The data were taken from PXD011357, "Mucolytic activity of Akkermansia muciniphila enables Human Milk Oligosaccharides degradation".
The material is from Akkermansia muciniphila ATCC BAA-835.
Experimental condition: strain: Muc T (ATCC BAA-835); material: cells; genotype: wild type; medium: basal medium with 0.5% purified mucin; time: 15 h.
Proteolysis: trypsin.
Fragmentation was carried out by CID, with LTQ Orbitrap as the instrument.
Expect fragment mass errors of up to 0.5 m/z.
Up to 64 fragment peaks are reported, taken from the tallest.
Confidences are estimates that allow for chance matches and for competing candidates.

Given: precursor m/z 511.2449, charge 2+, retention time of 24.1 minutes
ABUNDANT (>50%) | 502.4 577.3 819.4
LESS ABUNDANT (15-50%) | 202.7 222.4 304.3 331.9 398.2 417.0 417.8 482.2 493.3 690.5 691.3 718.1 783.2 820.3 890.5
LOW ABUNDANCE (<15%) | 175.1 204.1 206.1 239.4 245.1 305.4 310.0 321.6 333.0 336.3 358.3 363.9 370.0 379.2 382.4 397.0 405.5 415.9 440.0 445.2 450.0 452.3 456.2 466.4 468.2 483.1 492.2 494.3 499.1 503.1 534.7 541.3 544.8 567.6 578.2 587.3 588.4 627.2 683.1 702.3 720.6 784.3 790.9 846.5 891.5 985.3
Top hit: MAELC(cam)IER
How sure: very strong
Modifications: carbamidomethylation on C5
Monoisotopic mass: 1020.4732 Da
Error: +2.0 ppm
Bond coverage: 5 of 7
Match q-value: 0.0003
Source protein: Transcription termination factor Rho (rho, B2UQ10)
Residues: 481-488
Organism: Akkermansia muciniphila
Precursor neutral mass: 1020.475 Da
Residues the ladder does not order: C5-I6, E7-R8
Interpreted peaks: 502.4 is precursor-H2O²⁺, 577.3 is y4, 819.4 is y6, 690.5 is y5, 304.3 is y2, 820.3 is y6 isotope, 890.5 is y7, 691.3 is y5 isotope, 587.3 is b5-H2O, 175.1 is y1 or a2, 891.5 is y7 isotope, 445.2 is b4, 578.2 is y4 isotope, 588.4 is b5-H2O isotope